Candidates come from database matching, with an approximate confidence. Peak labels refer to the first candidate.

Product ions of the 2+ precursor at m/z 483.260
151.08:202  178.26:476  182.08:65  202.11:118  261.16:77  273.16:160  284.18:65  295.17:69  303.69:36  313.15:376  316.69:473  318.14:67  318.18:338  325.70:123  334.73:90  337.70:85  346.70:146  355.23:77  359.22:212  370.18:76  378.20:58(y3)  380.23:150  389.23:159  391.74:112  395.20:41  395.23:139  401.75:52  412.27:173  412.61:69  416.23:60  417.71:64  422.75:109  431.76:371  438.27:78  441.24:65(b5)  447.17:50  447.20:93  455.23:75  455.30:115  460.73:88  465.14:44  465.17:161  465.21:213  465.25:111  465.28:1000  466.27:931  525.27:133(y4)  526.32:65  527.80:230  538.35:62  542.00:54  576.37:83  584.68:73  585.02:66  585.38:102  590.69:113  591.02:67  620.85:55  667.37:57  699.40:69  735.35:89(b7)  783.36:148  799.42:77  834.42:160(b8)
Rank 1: VVNGAFM[Oxidation]VL (prob. 90%)
Mods: oxidation on M7; Monoisotopic mass: 964.5052 Da; Intensity explained: 5%; Cleavages seen: 4 of 8; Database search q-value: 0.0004; Protein match: DDB1- and CUL4-associated factor 5 (DCAF5, Q96JK2); Taxon: Homo sapiens; Precursor neutral mass: 964.505 Da; Order taken from the database: V1-A5

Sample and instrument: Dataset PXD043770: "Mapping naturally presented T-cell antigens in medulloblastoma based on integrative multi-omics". Origin (species): Homo sapiens. The sample: material: brain tumor tissue; clinical group: medulloblastoma; extract: HLA class I immunoprecipitation (W6/32). Measurement was carried out with no protease digestion. The instrument was Orbitrap Fusion Lumos, and the fragmentation method was CID.